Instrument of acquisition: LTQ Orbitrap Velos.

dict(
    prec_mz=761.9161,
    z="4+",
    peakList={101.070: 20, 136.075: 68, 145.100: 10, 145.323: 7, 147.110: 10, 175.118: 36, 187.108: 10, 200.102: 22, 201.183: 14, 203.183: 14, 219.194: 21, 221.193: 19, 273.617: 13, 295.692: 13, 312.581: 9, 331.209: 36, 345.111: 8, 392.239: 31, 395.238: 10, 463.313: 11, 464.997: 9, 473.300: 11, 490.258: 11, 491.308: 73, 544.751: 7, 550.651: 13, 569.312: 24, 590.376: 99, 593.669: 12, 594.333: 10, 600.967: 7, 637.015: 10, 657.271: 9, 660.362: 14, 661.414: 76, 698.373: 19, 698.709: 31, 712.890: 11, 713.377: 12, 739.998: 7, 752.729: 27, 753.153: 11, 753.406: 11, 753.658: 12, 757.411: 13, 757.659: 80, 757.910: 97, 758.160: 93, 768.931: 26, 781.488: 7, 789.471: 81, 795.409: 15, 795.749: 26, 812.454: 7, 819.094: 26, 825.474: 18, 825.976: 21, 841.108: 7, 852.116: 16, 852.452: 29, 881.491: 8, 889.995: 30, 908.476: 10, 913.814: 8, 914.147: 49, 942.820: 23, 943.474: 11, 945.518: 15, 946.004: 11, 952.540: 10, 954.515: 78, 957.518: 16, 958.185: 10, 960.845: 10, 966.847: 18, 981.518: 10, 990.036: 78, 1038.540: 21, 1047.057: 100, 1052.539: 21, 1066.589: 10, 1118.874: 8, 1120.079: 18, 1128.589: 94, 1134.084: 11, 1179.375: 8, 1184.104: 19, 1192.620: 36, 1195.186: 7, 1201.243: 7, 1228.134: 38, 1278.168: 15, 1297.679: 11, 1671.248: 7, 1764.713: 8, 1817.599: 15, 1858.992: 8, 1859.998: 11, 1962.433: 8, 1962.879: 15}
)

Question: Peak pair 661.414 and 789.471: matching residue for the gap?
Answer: A difference of 128.057 is observed; it matches glutamine (Q), residue mass 128.059.

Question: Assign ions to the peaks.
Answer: [(175.12, "y1"), (490.26, "y4"), (768.93, "y10²⁺"), (825.47, "y11²⁺"), (550.65, "y11³⁺"), (890.00, "y12²⁺"), (593.67, "y12³⁺"), (954.52, "y13²⁺"), (990.04, "y14²⁺"), (660.36, "y14³⁺"), (1047.06, "y15²⁺"), (698.37, "y15³⁺"), (1128.59, "y16²⁺"), (752.73, "y16³⁺"), (1192.62, "y17²⁺"), (795.41, "y17³⁺"), (1228.13, "y18²⁺"), (819.09, "y18³⁺"), (852.12, "y19³⁺"), (392.24, "b1"), (491.31, "b2"), (590.38, "b3"), (661.41, "b4"), (789.47, "b5"), (952.54, "b6"), (1066.59, "b7"), (852.45, "b17³⁺"), (957.52, "b20³⁺"), (881.49, "y12-NH3²⁺"), (945.52, "y13-H2O²⁺"), (946.00, "y13-NH3²⁺"), (981.52, "y14-NH3²⁺"), (1038.54, "y15-NH3²⁺"), (1120.08, "y16-NH3²⁺"), (1184.10, "y17-NH3²⁺"), (473.30, "b2-H2O"), (463.31, "a2"), (757.41, "p-H2O⁴⁺"), (757.66, "p-NH3⁴⁺"), (187.11, "internal VS"), (200.10, "internal AQ"), (101.07, "Imm-Q"), (136.08, "Imm-Y"), (698.71, "y15³⁺ M+1"), (757.91, "p-NH3⁴⁺ M+1"), (758.16, "p-NH3⁴⁺ M+2"), (795.75, "y17³⁺ M+1"), (825.98, "y11²⁺ M+1")]

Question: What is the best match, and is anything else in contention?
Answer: [iTRAQ8plex]-SVVAQYNAEELLSK[iTRAQ8plex]REEVSER
Posterior probability: 0.99
Competing matches: none

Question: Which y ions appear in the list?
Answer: y1, y4, y10, y11, y12, y13, y14, y15, y16, y17, y18 and y19.

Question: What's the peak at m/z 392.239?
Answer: The peak at m/z 392.239 is assigned to b1, which represents the first residue (S), charge 1+.